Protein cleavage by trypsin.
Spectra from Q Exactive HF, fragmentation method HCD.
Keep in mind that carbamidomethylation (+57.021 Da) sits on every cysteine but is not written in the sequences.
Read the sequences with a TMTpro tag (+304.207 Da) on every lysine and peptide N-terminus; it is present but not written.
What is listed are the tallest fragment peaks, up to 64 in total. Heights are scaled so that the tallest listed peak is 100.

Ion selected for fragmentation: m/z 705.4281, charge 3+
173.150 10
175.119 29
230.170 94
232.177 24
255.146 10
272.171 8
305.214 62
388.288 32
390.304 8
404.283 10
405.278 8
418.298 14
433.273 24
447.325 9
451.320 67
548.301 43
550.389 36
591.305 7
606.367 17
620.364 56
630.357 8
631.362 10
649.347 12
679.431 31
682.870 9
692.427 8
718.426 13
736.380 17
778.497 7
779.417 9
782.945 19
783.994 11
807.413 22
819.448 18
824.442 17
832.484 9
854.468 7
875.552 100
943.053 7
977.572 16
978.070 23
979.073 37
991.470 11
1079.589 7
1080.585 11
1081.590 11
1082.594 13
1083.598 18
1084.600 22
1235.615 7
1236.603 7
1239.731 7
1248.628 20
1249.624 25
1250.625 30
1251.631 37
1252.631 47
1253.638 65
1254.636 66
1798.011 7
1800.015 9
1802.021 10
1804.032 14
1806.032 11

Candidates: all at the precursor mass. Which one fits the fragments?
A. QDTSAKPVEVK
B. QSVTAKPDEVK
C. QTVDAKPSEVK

Answer: A (QDTSAKPVEVK). Matching the b and y ions to the spectrum gives 15 for A, 7 for B and 8 for C.

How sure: very high
Ions assigned: y1+ at 451.320, y2+ at 550.389, y3+ at 679.431, y4+ at 778.497, y5+ at 875.552, y9++ at 783.994, b1+ at 433.273, b2+ at 548.301, b3+ at 649.347, b4+ at 736.380, b5+ at 807.413, b6++ at 620.364, b8++ at 718.426, b9++ at 782.945, b10++ at 832.484, a1+ at 405.278, a5+ at 779.417, int(TSAK) at 692.427, tag ion at 305.214